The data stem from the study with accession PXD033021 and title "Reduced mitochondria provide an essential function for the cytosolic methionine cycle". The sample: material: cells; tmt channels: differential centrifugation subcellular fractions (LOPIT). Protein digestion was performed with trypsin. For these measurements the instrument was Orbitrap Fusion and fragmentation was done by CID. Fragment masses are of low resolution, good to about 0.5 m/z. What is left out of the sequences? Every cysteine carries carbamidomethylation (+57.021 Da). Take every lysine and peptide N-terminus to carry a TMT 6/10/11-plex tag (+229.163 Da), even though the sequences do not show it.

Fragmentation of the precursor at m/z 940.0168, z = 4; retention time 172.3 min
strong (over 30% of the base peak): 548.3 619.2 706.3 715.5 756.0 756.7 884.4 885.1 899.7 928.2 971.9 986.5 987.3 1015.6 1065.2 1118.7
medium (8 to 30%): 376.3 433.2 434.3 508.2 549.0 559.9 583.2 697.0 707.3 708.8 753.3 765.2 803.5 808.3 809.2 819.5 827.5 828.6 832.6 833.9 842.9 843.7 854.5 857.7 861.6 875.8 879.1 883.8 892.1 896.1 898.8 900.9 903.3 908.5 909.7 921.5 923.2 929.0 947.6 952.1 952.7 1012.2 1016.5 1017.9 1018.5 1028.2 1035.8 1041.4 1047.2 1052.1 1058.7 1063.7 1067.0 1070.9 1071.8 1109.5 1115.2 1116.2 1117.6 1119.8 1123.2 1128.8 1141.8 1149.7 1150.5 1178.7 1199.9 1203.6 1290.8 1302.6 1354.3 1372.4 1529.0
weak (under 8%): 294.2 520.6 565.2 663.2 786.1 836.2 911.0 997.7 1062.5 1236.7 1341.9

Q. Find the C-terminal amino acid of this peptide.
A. It is lysine (K).

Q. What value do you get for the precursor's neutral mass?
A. 3756.038 Da [(m/z − 1.00728) × 4].

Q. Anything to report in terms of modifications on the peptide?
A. No.

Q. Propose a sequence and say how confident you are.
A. IGQVSISGFPLTVSSLSSPETVYYPVLSADGK
Certainty: 99%

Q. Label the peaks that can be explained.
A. 899.7 b16-H2O^2; 971.9 y16^2; 884.4 y14^2; 1118.7 b9; 928.2 y15^2; 1015.6 y8; 706.3 y5; 548.3 y3; 986.5 b18-H2O^2; 619.2 y4; 715.5 b12^2; 1119.8 b9+i; 908.5 b16^2; 1115.2 y19^2; 1016.5 y8+i; 952.1 b17^2; 1028.2 y17^2; 376.3 y1; 1178.7 y9; 827.5 b6; 1529.0 b13; 707.3 y5+i; 819.5 y6; 433.2 y2; 836.2 y13^2; 997.7 y8-H2O; 1062.5 y18-H2O^2; 1341.9 y10

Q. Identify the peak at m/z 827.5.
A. m/z 827.5 corresponds to b6, i.e. the first 6 residues (IGQVSI), charge 1+.

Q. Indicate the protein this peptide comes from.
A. Dolichyl-diphosphooligosaccharide--protein glycosyltransferase 48 kDa subunit (PAPYR_4005, A0ABQ8UM99), residues 156 to 187.